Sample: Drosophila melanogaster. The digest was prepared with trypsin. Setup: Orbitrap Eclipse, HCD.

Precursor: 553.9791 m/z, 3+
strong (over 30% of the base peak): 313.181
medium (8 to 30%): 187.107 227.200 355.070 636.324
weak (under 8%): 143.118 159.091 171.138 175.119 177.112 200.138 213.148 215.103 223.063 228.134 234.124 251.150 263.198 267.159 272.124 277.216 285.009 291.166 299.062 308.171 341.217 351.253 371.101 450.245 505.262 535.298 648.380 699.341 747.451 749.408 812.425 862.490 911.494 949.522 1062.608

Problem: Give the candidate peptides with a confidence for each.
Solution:
#1 DVGIGGVISLLWFQR [high]

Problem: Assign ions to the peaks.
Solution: 636.324: y4, 187.107: a2, 949.522: y7, 749.408: y5, 450.245: y3, 1062.608: y8, 272.124: b3, 175.119: y1, 215.103: b2, 159.091: immonium W, 862.490: y6

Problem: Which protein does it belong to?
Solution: ATP-citrate synthase (Q6AWP8), residues 878 to 892 (not unique: other genes encoding it, 1).

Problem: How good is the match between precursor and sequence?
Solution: +0.6 ppm, based on a calculated m/z of 553.9788.